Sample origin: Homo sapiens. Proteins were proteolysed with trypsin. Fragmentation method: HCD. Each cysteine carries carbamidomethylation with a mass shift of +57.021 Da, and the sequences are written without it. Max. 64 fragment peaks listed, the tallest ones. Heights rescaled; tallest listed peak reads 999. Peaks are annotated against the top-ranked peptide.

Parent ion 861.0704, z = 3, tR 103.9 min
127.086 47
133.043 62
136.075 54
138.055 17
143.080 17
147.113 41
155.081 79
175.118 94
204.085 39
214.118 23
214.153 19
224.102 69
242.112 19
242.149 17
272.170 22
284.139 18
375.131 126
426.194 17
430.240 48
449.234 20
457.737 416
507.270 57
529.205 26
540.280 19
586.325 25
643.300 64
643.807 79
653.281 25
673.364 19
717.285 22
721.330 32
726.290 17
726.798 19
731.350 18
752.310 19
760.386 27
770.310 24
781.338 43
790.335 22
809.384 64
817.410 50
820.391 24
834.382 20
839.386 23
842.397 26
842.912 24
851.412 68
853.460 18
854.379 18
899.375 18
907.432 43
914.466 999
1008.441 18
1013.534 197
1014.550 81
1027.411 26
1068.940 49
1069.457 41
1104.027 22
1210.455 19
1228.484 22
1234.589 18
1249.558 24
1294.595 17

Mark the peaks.
- int PG-CO, 127.086
- imm C(cam), 133.043
- int PG, 155.081
- y1, 175.118
- int GVG, 214.118
- int PGS-H2O, 224.102
- int PGS, 242.112
- y2, 272.170
- b3, 375.131
- y4, 430.240
- y10^2+, 457.737
- y11^2+, 507.270
- b5, 529.205
- y6, 586.325
- y7, 673.364
- y8, 760.386
- b8, 770.310
- y9, 817.410
- y10, 914.466
- y11, 1013.534
- b11, 1027.411
- y26^2+, 1104.027
- b14, 1228.484

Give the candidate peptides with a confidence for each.
  VDCPGPGSGAEGSGPGSVVPGSSGVGTPR [0.99]

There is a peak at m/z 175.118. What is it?
m/z 175.118 is assigned as y1, that is, the last residue (R), charge 1+.

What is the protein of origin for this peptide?
Transcription initiation factor TFIID subunit 4 (TAF4, O00268), residues 1020 to 1048.